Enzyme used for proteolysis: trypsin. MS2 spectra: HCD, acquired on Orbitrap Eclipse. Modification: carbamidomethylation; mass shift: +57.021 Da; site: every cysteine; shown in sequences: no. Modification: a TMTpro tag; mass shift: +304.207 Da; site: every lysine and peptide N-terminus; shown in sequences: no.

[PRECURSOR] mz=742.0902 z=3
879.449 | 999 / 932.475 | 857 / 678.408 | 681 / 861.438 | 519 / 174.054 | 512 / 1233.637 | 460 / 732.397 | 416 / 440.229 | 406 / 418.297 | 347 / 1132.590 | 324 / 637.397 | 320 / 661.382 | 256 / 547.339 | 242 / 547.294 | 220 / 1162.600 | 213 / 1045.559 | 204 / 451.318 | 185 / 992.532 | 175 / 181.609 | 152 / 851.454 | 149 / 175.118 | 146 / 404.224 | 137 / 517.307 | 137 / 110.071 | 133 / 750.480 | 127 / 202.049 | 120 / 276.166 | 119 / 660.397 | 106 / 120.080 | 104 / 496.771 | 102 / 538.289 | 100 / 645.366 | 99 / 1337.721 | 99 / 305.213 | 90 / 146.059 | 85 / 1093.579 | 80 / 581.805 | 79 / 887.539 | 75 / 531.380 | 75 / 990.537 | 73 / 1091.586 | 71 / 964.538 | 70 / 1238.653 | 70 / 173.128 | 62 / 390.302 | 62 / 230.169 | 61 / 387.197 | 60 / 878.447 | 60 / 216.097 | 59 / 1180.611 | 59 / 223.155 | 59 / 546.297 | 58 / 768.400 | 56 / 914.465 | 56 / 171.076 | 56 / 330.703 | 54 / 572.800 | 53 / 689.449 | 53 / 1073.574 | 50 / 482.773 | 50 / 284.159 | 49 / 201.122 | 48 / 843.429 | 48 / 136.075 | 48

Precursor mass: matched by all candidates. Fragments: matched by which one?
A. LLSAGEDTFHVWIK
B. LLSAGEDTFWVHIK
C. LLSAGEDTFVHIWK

Chosen: C (LLSAGEDTFVHIWK).

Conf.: very high
Fragment ions: imm H = 110.071, imm F = 120.080, whole tag = 305.213, a1 = 390.302, b1 = 418.297, y1 = 451.318, b2 = 531.380, y2 = 637.397, b4 = 689.449, y3 = 750.480, y4 = 887.539, b7 = 990.537, b8-H2O = 1073.574, b8 = 1091.586, b9 = 1238.653, b10 = 1337.721